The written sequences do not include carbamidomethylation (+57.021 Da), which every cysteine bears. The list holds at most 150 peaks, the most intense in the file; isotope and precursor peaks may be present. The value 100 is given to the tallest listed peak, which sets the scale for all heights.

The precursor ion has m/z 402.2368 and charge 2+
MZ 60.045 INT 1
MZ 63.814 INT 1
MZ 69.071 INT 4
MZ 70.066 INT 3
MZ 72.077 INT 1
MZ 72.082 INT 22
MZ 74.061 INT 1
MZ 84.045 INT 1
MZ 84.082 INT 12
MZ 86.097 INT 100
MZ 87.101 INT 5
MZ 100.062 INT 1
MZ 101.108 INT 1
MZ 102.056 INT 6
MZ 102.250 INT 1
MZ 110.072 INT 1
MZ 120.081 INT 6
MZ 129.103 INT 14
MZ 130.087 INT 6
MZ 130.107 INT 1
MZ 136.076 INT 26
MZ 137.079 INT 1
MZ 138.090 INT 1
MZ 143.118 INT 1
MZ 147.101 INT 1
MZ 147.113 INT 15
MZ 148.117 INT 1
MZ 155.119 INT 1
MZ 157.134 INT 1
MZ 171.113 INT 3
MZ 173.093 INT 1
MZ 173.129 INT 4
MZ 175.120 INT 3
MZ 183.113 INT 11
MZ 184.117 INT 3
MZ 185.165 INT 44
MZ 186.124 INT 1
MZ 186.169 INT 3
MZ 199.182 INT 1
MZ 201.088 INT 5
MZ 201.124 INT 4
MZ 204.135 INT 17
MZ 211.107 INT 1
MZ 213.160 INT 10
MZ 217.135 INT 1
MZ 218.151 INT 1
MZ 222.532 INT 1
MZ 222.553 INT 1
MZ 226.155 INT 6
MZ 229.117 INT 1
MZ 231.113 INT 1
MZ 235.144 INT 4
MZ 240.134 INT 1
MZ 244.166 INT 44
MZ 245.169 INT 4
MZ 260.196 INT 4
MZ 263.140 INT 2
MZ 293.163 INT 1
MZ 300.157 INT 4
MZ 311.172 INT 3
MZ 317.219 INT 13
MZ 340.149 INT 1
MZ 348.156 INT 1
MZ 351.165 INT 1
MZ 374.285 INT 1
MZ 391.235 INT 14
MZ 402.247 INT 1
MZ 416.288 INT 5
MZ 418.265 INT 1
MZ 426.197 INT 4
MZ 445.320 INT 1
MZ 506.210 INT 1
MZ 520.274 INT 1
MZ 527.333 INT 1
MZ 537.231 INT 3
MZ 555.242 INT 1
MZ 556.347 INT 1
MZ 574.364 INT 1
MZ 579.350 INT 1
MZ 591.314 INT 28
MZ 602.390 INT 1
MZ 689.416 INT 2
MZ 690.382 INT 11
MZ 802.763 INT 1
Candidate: IVAEFPK
Estimated confidence: 98%
Formula: C39H62N8O10
Theoretical neutral mass: 802.4589 Da
Bond coverage: 6 of 6
Protein match: PRO22 (pro22, A0A8S8ZZ05)
Protein positions: 103-109
Residues whose order the peaks leave open: none
Fragment assignments: [(70.066, "imm(P)"), (72.082, "imm(V)"), (84.045, "imm(E-H2O)"), (84.082, "imm(K-NH3)"), (86.097, "imm(L/I)"), (87.101, "imm(L/I) M+1"), (101.108, "imm(K)"), (102.056, "imm(E)"), (120.081, "imm(F)"), (129.103, "y1-H2O+"), (130.087, "y1-NH3+"), (130.107, "y1-H2O+ M+1"), (143.118, "int. VA-CO"), (147.113, "y1+"), (148.117, "y1+ M+1"), (171.113, "int. VA"), (173.093, "int. AE-CO"), (185.165, "a2+"), (186.169, "a2+ M+1"), (201.088, "int. AE"), (213.160, "b2+"), (226.155, "y2-H2O+"), (244.166, "y2+"), (245.169, "y2+ M+1"), (300.157, "int. VAE"), (348.156, "int. AEF"), (391.235, "y3+"), (520.274, "y4+"), (591.314, "y5+"), (690.382, "y6+")]

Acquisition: Sample origin: Sordaria macrospora. The peptides result from digestion with trypsin. Spectrometer: Q Exactive HF. Fragment m/z values are singly charged equivalents where a charge could be assigned, and as recorded otherwise.